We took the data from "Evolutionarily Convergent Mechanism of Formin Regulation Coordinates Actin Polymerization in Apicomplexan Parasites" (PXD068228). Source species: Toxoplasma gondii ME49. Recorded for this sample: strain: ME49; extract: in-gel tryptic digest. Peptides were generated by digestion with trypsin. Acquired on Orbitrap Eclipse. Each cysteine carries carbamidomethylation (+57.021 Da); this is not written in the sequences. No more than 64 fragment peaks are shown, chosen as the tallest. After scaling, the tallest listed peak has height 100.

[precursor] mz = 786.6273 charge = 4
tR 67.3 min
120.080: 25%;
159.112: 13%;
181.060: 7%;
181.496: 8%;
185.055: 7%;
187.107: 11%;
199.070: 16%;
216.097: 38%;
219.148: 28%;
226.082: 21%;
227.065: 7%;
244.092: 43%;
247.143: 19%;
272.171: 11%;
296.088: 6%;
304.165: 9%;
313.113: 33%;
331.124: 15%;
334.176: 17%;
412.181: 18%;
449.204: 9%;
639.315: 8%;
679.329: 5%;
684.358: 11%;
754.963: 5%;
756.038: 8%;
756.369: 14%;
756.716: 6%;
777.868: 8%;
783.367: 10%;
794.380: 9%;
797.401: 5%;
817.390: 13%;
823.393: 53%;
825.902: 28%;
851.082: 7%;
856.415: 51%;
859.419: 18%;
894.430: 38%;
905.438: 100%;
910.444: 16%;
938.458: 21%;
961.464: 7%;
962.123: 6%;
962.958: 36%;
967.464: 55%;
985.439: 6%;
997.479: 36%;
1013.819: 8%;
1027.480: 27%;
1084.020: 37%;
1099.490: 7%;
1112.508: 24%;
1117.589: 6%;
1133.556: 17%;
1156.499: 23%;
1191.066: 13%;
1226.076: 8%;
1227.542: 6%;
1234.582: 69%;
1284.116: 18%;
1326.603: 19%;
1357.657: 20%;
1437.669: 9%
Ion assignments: [(272.171, "y2 +PR"), (684.358, "y5 +FQH"), (910.444, "y7 +PE"), (997.479, "y8 +S"), (1112.508, "y9 +D"), (1227.542, "y10 +D"), (1437.669, "y12 +PI"), (825.902, "y14 2+ +GR"), (894.430, "y15 2+ +H"), (962.958, "y16 2+ +H"), (1027.480, "y17 2+ +E"), (1084.020, "y18 2+ +L"), (1133.556, "y19 2+ +V"), (756.038, "y19 3+"), (1191.066, "y20 2+ +D"), (794.380, "y20 3+"), (1234.582, "y21 2+ +S"), (823.393, "y21 3+"), (1284.116, "y22 2+ +V"), (856.415, "y22 3+"), (1357.657, "y23 2+ +F"), (905.438, "y23 3+"), (938.458, "y24 3+ +V"), (967.464, "y25 3+ +S"), (244.092, "b2 +NE"), (331.124, "b3 +S"), (817.390, "y14-NH3 2+"), (1226.076, "y21-NH3 2+"), (226.082, "b2-H2O"), (227.065, "b2-NH3"), (313.113, "b3-H2O"), (412.181, "b4-H2O"), (216.097, "a2"), (159.112, "int. SV-CO"), (187.107, "int. SV"), (219.148, "int. VF-CO"), (247.143, "int. VF"), (334.176, "int. SVF"), (449.204, "int. FVSD"), (120.080, "imm F"), (756.369, "y19 3+ M+1")]
Leading candidate: NESVFVSDVLEHHGRPIDDSPEFQHPR
Chance of being right: 99%
Alternatives: none
Modifications: none; Calculated mass: 3142.4857 Da; Share of listed intensity explained: 84%; Bonds covered: 19 of 26; Protein: Microtubule associated protein SPM2 (SPM2, S8GR18); Location: 150-176; Precursor neutral mass: 3142.480 Da; Order not shown by the fragments: N1-E2, G14-R15, P16-I17, P21-E22, F23-H25, P26-R27